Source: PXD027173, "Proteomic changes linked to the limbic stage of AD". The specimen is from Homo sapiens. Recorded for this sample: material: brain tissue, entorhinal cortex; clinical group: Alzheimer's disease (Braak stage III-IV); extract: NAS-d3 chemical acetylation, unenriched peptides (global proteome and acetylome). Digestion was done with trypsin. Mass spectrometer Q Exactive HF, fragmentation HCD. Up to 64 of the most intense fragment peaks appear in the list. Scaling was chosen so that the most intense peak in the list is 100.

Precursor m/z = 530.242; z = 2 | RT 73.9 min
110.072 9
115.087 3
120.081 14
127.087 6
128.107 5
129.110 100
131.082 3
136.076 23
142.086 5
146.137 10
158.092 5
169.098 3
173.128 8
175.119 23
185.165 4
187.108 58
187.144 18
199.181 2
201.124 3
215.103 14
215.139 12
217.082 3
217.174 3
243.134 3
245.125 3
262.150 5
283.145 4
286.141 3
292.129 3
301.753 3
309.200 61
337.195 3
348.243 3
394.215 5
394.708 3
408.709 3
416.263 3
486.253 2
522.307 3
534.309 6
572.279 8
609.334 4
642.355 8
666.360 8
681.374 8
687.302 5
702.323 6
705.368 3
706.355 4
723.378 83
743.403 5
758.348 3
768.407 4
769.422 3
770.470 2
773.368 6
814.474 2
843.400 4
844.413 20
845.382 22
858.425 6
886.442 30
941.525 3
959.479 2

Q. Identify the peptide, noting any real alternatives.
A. DVSADFYSR (secure)

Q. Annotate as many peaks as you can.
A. y1 at 175.119, y2 at 262.150, y4 at 572.279, y5 at 687.302, y6 at 758.348, y7 at 845.382, b2 at 215.103, y1-NH3 at 158.092, y2-NH3 at 245.125, a2 at 187.108, F immonium at 120.081, Y immonium at 136.076

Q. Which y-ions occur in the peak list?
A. y1, y2, y4, y5, y6 and y7.